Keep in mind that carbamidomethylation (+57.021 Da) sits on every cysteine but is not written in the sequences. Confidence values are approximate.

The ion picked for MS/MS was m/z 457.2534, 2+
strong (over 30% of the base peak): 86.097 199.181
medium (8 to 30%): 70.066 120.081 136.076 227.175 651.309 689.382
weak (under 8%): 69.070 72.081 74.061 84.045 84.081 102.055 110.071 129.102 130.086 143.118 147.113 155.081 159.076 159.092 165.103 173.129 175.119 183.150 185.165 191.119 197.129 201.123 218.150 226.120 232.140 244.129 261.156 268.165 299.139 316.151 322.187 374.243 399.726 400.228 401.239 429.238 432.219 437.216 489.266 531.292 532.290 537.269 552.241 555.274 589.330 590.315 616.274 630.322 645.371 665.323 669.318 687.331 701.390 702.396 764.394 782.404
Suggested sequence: (-17.03)-QLSLDINK
Probability correct: 0.99
Next best: none
Precursor error: +0.7 ppm
Residues the ladder does not order: Q1-L2, S3-L4
Ions assigned: 84.045 [a1], 84.081 [imm. K-NH3], 86.097 [imm. L/I], 129.102 [y1-H2O], 130.086 [y1-NH3], 147.113 [y1], 197.129 [a2], 244.129 [y2-NH3], 261.156 [y2], 316.151 [int. SLD], 374.243 [y3], 489.266 [y4], 689.382 [y6]

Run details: The sample originates from Homo sapiens. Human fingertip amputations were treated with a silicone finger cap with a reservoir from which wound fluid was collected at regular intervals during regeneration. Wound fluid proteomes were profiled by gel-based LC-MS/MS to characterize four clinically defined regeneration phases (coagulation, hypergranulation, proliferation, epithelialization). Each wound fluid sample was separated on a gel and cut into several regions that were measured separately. Conditions of this sample: material: wound fluid; clinical group: fingertip amputation wound; treatment: silicone finger cap. Proteolysis: trypsin. MS instrument: Q Exactive HF.